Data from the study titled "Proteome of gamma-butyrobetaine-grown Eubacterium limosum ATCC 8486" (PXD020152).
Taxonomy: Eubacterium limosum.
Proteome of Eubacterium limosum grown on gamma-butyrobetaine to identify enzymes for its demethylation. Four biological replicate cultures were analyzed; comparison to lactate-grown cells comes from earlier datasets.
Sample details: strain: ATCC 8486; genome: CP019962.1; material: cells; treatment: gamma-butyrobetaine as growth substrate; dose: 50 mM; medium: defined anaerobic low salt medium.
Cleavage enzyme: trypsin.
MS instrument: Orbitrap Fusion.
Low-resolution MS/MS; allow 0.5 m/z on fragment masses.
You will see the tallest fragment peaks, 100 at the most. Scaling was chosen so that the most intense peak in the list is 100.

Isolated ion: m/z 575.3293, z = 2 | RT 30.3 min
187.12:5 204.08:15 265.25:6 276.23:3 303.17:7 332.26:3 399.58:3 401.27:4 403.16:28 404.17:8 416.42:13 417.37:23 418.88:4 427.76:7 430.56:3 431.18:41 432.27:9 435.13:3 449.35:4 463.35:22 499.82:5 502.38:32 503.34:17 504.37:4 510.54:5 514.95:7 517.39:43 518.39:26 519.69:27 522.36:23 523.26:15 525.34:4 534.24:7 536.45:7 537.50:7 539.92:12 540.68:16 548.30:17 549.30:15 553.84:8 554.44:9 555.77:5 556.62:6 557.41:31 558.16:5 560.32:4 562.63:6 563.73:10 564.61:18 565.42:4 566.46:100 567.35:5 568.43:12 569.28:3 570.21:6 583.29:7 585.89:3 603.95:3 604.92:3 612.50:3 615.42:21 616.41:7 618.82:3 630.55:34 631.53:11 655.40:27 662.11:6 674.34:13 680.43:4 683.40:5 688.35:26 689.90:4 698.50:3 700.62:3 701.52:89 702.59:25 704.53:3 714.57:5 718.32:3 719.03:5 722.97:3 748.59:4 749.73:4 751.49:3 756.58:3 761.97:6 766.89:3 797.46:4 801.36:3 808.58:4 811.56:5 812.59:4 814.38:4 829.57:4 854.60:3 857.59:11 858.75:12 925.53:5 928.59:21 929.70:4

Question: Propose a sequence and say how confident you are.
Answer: EYGVALTLVGK
Confidence: 0.99

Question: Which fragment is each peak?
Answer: 187.12 = y2-NH3; 204.08 = y2; 265.25 = a2; 303.17 = y3; 332.26 = b3-H2O; 416.42 = y4; 431.18 = b4-H2O; 432.27 = b4-H2O+i; 449.35 = b4; 517.39 = y5; 566.46 = precursor-H2O^2; 612.50 = y6-H2O; 615.42 = b6-H2O; 616.41 = b6-H2O+i; 630.55 = y6; 631.53 = y6+i; 701.52 = y7; 702.59 = y7+i; 829.57 = b8-H2O; 857.59 = y9; 928.59 = b9-H2O; 929.70 = b9-H2O+i

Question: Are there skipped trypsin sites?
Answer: Zero.

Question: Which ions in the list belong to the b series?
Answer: b4.

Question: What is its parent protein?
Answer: Phosphate acyltransferase (plsX, A0ABT5UUI9), residues 27 to 37.